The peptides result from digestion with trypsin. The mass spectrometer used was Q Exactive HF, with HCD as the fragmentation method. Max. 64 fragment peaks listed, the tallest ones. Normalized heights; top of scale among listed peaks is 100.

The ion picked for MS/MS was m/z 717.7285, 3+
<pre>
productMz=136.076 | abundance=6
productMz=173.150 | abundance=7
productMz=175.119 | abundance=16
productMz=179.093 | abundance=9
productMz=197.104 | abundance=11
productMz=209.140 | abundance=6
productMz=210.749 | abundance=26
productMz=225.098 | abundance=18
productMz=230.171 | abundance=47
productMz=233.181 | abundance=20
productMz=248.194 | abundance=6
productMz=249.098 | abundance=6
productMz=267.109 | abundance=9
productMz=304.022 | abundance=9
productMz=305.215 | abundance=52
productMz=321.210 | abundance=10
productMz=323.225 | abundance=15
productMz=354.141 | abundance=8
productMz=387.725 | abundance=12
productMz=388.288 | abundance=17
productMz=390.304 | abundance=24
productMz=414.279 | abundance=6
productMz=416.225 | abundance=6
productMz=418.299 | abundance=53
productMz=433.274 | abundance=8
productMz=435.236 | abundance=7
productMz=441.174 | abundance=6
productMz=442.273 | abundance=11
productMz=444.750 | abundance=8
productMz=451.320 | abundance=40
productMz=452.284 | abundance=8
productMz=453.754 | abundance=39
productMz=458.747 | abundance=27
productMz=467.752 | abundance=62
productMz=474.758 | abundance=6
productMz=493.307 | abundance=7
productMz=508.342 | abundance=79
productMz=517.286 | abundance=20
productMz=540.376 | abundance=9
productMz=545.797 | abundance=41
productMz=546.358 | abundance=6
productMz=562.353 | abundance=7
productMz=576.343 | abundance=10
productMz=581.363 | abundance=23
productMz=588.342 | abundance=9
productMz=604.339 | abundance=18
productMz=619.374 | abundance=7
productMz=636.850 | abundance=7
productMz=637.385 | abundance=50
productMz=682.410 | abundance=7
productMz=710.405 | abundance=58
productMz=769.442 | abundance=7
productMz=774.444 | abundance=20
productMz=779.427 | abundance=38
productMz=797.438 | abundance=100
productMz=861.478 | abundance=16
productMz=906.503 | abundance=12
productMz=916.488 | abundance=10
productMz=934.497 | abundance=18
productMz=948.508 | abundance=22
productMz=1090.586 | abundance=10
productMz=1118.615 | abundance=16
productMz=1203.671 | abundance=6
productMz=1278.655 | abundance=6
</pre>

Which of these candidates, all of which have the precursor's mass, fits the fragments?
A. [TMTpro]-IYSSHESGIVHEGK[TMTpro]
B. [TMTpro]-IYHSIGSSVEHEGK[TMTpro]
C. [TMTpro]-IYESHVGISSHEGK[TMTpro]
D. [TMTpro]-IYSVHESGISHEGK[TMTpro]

Option C, [TMTpro]-IYESHVGISSHEGK[TMTpro]. Looking at matched b and y ions, we get 8 for A, 7 for B, 19 for C and 10 for D.

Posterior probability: 99%
Peak assignments:
451.320: y1
508.342: y2
637.385: y3
774.444: y4
387.725: y4^2+
861.478: y5
948.508: y6
474.758: y6^2+
1118.615: y8
418.299: b1
581.363: b2
710.405: b3
797.438: b4
934.497: b5
467.752: b5^2+
517.286: b6^2+
1090.586: b7
545.797: b7^2+
1203.671: b8
619.374: y3-H2O
779.427: b4-H2O
916.488: b5-H2O
458.747: b5-H2O^2+
636.850: b9-H2O^2+
390.304: a1
682.410: a3
769.442: a4
906.503: a5
197.104: internal-SH-CO
225.098: internal-SH
249.098: internal-HE-H2O
267.109: internal-HE
354.141: internal-ESH
441.174: internal-SSHE
136.076: Y immonium
305.215: whole tag